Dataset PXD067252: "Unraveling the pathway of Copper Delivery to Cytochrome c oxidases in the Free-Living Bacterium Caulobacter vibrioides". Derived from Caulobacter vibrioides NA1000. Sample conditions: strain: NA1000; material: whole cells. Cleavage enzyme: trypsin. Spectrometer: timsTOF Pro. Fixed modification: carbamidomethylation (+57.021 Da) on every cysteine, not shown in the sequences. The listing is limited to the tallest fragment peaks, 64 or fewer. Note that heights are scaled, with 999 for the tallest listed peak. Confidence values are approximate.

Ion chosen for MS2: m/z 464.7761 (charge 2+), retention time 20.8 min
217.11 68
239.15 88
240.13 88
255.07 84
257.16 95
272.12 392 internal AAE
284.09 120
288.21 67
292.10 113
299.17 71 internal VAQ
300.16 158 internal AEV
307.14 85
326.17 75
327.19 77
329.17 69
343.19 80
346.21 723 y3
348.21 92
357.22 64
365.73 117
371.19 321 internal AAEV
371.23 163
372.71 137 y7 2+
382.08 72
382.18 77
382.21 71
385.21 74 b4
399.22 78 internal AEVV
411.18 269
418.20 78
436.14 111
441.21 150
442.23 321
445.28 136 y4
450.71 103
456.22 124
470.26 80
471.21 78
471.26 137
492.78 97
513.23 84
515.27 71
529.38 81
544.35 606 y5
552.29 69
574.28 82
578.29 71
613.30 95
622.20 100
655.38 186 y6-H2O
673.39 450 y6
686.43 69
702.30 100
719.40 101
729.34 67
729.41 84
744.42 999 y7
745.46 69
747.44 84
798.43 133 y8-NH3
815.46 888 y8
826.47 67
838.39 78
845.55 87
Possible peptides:
  IAAEVVAQK	99%
Calculated mass: 927.5389 Da; Precursor error: -1.4 ppm; Backbone bonds with an ion: 6 of 8; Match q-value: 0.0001; Species: Caulobacter vibrioides; Order not shown by the fragments: A7-K9